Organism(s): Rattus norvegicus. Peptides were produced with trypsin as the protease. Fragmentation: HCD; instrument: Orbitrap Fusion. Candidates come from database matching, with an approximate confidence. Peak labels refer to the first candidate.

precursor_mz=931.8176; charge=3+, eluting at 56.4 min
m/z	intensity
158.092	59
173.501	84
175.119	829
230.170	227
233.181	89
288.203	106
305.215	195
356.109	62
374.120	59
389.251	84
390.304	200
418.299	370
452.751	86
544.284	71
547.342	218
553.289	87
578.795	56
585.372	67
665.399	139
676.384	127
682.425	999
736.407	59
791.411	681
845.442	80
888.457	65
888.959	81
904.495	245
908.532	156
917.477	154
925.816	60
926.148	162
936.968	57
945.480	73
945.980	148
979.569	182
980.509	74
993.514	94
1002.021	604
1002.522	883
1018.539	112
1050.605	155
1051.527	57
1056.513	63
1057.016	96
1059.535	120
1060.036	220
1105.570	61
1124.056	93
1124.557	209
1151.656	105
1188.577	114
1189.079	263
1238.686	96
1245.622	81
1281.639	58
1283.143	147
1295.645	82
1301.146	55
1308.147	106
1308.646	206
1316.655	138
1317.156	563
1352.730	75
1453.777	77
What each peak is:
y1 +R 175.119
y2 +L 288.203
y3 +T 389.251
y5 +PV 585.372
y6 +P 682.425
y17(2+) 888.457
y18(2+) +N 945.480
y19(2+) +I 1002.021
y20(2+) +D 1059.535
y21(2+) +E 1124.056
y22(2+) +E 1188.577
b1 +(tmtpro)-L 418.299
b2 +E 547.342
b3 +E 676.384
b4 +D 791.411
b5 +I 904.495
b6 +N 1018.539
b7 +S 1105.570
b17(2+) 1056.513
y1-NH3 158.092
y6-NH3 665.399
y8-NH3 908.532
y9-NH3 979.569
y10-NH3 1050.605
y11-NH3 1151.656
y12-NH3 1238.686
y13-NH3 1352.730
y14-NH3 1453.777
y18-NH3(2+) 936.968
y19-NH3(2+) 993.514
a1 390.304
parent-H2O(3+) 925.816
parent-NH3(3+) 926.148
int EED-H2O 356.109
int EED 374.120
cleaved tag 305.215
y17(2+) 13C 888.959
y18(2+) 13C 945.980
y19(2+) 13C 1002.522
b17(2+) 13C 1057.016
y20(2+) 13C 1060.036
y21(2+) 13C 1124.557
y22(2+) 13C 1189.079
Possible sequences:
1) (tmtpro)-LEEDINSSMTNSTAASRPPVTLR - 0.99
PTMs: a TMTpro tag on the N-terminus | Explained intensity: 78% | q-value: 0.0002 | Organism: Rattus norvegicus | Neutral mass: 2792.431 Da | Order taken from the database: S8-R17, P19-V20